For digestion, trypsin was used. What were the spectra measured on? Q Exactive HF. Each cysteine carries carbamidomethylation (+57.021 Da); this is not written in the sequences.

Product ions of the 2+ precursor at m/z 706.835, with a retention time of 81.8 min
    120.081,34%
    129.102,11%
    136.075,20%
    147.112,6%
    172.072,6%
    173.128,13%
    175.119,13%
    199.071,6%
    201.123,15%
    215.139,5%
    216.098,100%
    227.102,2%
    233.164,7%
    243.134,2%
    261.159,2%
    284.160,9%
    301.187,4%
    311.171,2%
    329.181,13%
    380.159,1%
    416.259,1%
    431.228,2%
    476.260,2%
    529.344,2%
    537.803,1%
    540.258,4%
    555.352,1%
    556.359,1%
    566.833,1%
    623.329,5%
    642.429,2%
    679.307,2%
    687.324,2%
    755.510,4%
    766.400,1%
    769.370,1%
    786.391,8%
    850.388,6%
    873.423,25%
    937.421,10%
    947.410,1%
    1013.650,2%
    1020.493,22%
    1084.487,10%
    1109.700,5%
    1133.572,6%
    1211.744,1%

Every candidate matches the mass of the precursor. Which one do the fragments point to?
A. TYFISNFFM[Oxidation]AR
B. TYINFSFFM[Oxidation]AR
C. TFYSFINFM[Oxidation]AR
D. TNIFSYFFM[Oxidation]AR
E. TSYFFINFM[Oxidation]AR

D - TNIFSYFFM[Oxidation]AR. Ion matches (b and y): 5 for A, 5 for B, 4 for C, 8 for D and 4 for E.

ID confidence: high, 99%
Annotation:
175.12 → y1
540.26 → y4
687.32 → y5
850.39 → y6
937.42 → y7
1084.49 → y8
216.10 → b2
329.18 → b3
476.26 → y4-CH4SO
623.33 → y5-CH4SO
786.39 → y6-CH4SO
873.42 → y7-CH4SO
1020.49 → y8-CH4SO
1133.57 → y9-CH4SO
199.07 → b2-NH3
311.17 → b3-H2O
301.19 → a3
233.16 → IF-CO internal
261.16 → IF internal
120.08 → imm F
136.08 → imm Y